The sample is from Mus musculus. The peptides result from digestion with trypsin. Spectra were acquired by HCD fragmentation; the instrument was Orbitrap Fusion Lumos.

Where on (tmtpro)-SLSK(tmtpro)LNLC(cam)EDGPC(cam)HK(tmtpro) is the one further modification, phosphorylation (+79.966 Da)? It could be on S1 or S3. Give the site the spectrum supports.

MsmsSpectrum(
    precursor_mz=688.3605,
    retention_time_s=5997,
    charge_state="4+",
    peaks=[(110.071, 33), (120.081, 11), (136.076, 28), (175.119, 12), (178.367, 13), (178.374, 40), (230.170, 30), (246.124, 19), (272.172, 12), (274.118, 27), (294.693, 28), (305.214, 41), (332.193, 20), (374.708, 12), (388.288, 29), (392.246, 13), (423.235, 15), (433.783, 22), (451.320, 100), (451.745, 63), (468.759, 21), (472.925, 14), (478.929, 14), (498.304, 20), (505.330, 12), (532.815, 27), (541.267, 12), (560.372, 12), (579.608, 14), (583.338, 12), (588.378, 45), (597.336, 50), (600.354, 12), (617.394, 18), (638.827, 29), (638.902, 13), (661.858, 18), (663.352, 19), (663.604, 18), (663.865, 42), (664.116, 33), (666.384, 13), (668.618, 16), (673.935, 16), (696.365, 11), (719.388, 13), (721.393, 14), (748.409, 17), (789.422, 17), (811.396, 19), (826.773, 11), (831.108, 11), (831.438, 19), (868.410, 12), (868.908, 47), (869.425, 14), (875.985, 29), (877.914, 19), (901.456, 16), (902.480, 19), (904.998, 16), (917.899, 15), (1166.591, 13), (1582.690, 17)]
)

The modification is on S3: (tmtpro)-SLS(ph)K(tmtpro)LNLC(cam)EDGPC(cam)HK(tmtpro). Agreement with b1 at 392.246 and b2 at 505.330 is found for S3 but not for S1.

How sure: firm
Ion assignments: 451.320 y1 +K(tmtpro); 588.378 y2 +H; 294.693 y2²⁺; 748.409 y3 +C(cam); 374.708 y3²⁺; 423.235 y4²⁺ +P; 902.480 y5 +G; 451.745 y5²⁺; 392.246 b1 +(tmtpro)-S; 505.330 b2 +L; 666.384 b6²⁺; 560.372 b5-H3PO4²⁺; 600.354 b5-H2O²⁺; 617.394 b6-H3PO4²⁺; 673.935 b7-H3PO4²⁺; 875.985 b10-H3PO4²⁺; 663.865 prec-H3PO4⁴⁺; 110.071 imm H; 305.214 whole tag; 664.116 prec-H3PO4⁴⁺ iso1